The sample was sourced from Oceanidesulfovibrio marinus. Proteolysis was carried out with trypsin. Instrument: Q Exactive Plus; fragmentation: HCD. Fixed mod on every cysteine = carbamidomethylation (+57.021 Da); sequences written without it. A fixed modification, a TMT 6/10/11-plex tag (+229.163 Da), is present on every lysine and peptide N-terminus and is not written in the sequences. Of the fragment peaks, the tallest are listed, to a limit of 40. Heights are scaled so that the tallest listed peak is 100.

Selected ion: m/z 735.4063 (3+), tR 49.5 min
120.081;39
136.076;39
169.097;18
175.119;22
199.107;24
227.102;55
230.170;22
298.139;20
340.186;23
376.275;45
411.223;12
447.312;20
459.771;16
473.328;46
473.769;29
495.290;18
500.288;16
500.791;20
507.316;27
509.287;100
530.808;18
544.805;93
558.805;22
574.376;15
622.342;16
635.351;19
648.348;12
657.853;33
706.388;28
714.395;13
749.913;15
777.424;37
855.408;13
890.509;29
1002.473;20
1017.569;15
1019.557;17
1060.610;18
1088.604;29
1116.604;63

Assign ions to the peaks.
175.119 [y1 +R], 635.351 [y5], 706.388 [y6 +A], 777.424 [y7 +A], 890.509 [y8 +L], 1019.557 [y9 +E], 1116.604 [y10 +P], 558.805 [y10^2], 473.769 [b7^2], 1017.569 [b8 +A], 509.287 [b8^2], 1088.604 [b9 +A], 544.805 [b9^2], 657.853 [b11^2 +PE], 714.395 [b12^2 +L], 749.913 [b13^2 +A], 1060.610 [a9], 169.097 [AP internal], 199.107 [PE-28 internal], 227.102 [PE internal], 298.139 [APE internal], 340.186 [PEL internal], 411.223 [APEL internal], 120.081 [immonium F], 230.170 [cleaved tag]

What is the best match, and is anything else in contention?
RPSFTGAAAPELAAALFER, probability 99%

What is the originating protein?
D-aminoacyl-tRNA deacylase (dtd, A0A6M4XFB0), residues 95 to 113.

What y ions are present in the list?
y1, y5, y6, y7, y8, y9 and y10.